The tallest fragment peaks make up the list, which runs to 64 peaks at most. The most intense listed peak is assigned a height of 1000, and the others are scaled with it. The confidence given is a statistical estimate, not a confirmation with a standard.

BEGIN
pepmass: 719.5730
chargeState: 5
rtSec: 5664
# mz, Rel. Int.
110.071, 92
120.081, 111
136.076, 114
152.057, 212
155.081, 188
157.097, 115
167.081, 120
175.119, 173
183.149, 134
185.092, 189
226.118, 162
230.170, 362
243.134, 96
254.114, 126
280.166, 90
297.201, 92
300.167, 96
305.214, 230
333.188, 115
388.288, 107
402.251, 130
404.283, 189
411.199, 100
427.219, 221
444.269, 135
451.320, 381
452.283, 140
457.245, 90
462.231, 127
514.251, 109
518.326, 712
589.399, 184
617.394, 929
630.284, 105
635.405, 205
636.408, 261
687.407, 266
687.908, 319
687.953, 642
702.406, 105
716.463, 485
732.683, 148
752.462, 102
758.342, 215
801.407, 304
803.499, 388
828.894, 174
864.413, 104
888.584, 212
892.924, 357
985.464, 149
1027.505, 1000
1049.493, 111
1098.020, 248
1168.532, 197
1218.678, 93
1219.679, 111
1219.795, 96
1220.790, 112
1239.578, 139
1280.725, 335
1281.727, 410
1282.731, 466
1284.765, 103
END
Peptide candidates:
* (+304.21)-VNVVSPSLEVAPGAGQGASSSRPDPEPLEEGTR | confident
Monoisotopic mass: 3592.8294 Da | Error: -0.2 ppm | Backbone bonds with an ion: 17 of 32 | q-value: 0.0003 | Protein: Myosin light chain kinase 3 (MYLK3, Q32MK0) | Organism: Homo sapiens | Residues whose order the peaks leave open: P6-A11, G13-A14, G15-Q16, S19-R22, P23-D24, P25-E26, P27-E29, G31-T32
Labelled peaks: internal PG at 155.081 | internal SP-CO at 157.097 | internal SP-H2O at 167.081 | y1 at 175.119 | internal SP at 185.092 | internal APG at 226.118 | internal LE at 243.134 | intact tag at 305.214 | y3 at 333.188 | b1 at 404.283 | internal PGAGQ at 411.199 | internal PSLE at 427.219 | y4 at 462.231 | y9++ at 514.251 | b2 at 518.326 | a3 at 589.399 | b3 at 617.394 | b4 at 716.463 | y7 at 801.407 | b5 at 803.499 | y15++ at 828.894 | y16++ at 864.413 | y17++ at 892.924 | y19++ at 985.464 | y9 at 1027.505 | y21++ at 1049.493 | y22++ at 1098.020 | y11 at 1239.578

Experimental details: The material is from Homo sapiens. Proteins were proteolysed with trypsin. How were the spectra acquired? On Orbitrap Exploris 480, using HCD.